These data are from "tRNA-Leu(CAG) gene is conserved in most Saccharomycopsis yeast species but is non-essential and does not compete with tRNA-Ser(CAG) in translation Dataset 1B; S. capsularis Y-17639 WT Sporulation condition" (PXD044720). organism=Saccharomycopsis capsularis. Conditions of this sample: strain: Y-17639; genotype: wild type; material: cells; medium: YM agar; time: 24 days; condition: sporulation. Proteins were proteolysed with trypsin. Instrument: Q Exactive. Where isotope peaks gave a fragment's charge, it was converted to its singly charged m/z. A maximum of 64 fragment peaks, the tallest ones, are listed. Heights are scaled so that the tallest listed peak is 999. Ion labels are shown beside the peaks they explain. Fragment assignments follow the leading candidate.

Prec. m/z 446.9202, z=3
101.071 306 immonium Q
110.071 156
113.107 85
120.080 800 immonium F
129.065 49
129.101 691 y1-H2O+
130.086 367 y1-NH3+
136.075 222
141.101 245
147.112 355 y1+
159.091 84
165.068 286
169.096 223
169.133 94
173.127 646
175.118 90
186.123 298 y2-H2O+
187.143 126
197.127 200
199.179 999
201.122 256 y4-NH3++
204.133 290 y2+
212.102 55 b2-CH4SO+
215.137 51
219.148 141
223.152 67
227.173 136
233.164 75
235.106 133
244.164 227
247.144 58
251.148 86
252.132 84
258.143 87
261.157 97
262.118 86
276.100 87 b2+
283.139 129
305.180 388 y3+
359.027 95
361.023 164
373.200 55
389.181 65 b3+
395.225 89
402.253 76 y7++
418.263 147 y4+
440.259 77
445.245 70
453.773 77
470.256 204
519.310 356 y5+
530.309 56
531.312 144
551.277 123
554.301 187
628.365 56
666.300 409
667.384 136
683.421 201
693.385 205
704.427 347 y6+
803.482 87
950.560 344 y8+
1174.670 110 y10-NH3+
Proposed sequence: M(+15.99)QIFVK(+57.02)TLTGK, probability 90%
Mods: oxidation on M1 and carbamidomethylation on K6
Formula: C60H103N15O17S
Bond coverage: 9 of 10
Observed mass: 1337.739 Da